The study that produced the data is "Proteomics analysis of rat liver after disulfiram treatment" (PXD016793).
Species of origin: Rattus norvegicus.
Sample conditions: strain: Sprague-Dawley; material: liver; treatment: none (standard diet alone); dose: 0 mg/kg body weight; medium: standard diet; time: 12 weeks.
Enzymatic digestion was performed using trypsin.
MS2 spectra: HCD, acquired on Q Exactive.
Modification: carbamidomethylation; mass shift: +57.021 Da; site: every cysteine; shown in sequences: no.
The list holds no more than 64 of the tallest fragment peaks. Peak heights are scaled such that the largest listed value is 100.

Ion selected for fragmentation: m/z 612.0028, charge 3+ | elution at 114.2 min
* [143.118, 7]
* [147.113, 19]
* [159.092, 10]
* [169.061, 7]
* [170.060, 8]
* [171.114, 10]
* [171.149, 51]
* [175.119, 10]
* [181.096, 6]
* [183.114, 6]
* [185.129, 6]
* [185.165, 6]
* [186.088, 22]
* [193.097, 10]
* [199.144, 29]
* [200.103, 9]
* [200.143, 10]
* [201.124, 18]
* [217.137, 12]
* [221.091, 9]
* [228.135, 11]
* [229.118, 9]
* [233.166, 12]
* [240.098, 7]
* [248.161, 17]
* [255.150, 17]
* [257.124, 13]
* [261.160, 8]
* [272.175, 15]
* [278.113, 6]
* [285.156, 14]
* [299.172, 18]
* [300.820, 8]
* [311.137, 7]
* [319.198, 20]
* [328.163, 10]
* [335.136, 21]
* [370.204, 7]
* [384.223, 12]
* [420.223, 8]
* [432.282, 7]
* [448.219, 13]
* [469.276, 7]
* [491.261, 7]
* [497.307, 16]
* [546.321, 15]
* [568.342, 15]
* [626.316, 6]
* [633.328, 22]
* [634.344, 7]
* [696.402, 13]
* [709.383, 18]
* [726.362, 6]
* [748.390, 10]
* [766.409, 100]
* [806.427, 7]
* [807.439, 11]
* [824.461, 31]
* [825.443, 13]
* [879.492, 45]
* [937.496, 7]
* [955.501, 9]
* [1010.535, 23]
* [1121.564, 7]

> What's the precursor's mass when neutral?
That works out to 1832.987 Da: (m/z − 1.00728) × 3.

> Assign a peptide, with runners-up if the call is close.
1. VVGQLAQQMIGYNLATK - 99%

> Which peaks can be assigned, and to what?
143.12 int IG-CO; 147.11 y1; 171.11 int IG; 171.15 a2; 185.13 int LA; 186.09 int GQ; 193.10 int GY-CO; 199.14 b2; 200.10 int AQ; 221.09 int GY; 228.14 int NL; 248.16 y2; 257.12 int QQ; 278.11 int YN; 285.16 int VGQ; 299.17 int GQL; 319.20 y3; 328.16 int AQQ; 335.14 int GYN; 384.22 b4; 432.28 y4; 448.22 int IGYN; 497.31 b5; 546.32 y5; 568.34 b6; 696.40 b7; 709.38 y6; 748.39 y7-H2O; 766.41 y7; 807.44 b8-NH3; 824.46 b8; 879.49 y8; 937.50 b9-H2O; 955.50 b9; 1010.54 y9; 1121.56 y10-NH3

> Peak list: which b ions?
b2, b4, b5, b6, b7, b8 and b9.